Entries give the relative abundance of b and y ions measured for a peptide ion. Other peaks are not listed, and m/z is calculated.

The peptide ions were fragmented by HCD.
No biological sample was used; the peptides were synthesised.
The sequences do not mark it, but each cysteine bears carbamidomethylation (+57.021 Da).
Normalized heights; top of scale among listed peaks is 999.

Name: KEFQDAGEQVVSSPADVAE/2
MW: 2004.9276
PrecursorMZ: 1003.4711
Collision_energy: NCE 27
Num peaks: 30
148.060 60 y1+
219.098 200 y2+
258.145 30 b2+
318.166 60 y3+
405.213 40 b3+
433.193 50 y4+
517.233 80 b9++
533.272 60 b4+
566.767 150 b10++
601.283 999 y6+
616.301 90 b11++
648.299 160 b5+
659.817 40 b12++
688.315 250 y7+
703.333 30 b13++
719.336 160 b6+
751.860 30 b14++
775.347 170 y8+
776.357 100 b7+
787.378 60 b15++
844.892 250 b16++
874.415 130 y9+
894.426 130 b17++
905.400 180 b8+
973.484 30 y10+
1033.458 230 b9+
1132.527 619 b10+
1231.595 669 b11+
1318.627 200 b12+
1405.659 240 b13+

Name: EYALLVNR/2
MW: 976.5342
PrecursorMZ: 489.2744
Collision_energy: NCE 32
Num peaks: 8
175.119 569 y1+
289.162 190 y2+
293.113 170 b2+
364.150 100 b3+
388.230 659 y3+
501.314 999 y4+
614.398 519 y5+
685.436 719 y6+

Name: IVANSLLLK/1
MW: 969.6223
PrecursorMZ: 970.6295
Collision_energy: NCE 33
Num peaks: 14
147.113 220 y1+
213.160 440 b2+
260.197 320 y2+
284.197 210 b3+
373.281 539 y3+
398.240 240 b4+
485.272 999 b5+
486.365 350 y4+
573.397 220 y5+
598.356 719 b6+
687.440 300 y6+
711.440 230 b7+
758.477 410 y7+
857.545 110 y8+

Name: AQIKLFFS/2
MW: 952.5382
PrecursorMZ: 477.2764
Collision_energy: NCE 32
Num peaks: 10
106.050 609 y1+
200.103 999 b2+
253.118 500 y2+
313.187 190 b3+
513.271 60 y4+
554.366 320 b5+
641.366 360 y5+
701.434 659 b6+
754.450 430 y6+
848.503 80 b7+

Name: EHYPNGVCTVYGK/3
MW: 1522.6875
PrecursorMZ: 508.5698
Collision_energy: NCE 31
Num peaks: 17
147.113 110 y1+
204.134 240 y2+
267.109 170 b2+
349.648 50 b6++
364.176 150 y6++
367.198 589 y3+
430.172 509 b3+
466.266 190 y4+
527.225 20 b4+
567.314 400 y5+
641.268 20 b5+
689.298 20 b12++
698.289 669 b6+
727.344 999 y6+
797.358 200 b7+
826.413 30 y7+
883.434 20 y8+